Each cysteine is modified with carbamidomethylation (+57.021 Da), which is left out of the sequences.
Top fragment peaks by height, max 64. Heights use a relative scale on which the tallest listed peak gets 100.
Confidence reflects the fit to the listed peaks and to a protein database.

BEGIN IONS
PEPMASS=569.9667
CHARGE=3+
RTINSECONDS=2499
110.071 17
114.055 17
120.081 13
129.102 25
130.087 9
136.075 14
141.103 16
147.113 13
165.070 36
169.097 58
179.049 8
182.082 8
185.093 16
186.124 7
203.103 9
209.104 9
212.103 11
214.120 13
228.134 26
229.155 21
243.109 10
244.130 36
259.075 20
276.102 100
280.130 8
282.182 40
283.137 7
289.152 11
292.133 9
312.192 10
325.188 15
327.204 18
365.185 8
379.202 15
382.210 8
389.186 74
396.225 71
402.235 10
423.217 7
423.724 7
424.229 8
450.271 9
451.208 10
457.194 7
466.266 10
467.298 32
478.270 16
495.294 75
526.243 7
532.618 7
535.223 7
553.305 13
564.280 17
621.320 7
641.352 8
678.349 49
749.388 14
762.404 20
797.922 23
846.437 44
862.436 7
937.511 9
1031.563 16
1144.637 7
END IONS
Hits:
  (ac)-AAGNAHIGKPAPDFTAK | confident, 99%
Modifications: acetylation on the N-terminus | Molecular formula: C76H118N22O23 | Theoretical neutral mass: 1706.8740 Da | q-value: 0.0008 | Source protein: Peroxiredoxin-1 isoform X1 (prdx1, A0AC58GT66) | Residues the ladder does not order: G3-A5, G8-K9, P12-D13, F14-A16
Explained peaks: {"H immonium": 110.071, "b1": 114.055, "F immonium": 120.081, "y1-H2O": 129.102, "y1-NH3": 130.087, "y1": 147.113, "b2": 185.093, "a3": 214.120, "internal AGN": 243.109, "b9-NH3++": 423.217, "y8++": 423.724, "y4": 466.266, "y12++": 641.352, "y6": 678.349, "y7": 749.388, "y15++": 762.404, "y16++": 797.922, "y8": 846.437, "y10": 1031.563, "y11": 1144.637}

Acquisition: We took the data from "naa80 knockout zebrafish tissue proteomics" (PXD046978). Derived from Danio rerio. Conditions of this sample: material: gut; genotype: wild type. Proteins were cut into peptides with trypsin. Data were collected with HCD fragmentation on Orbitrap Exploris 480.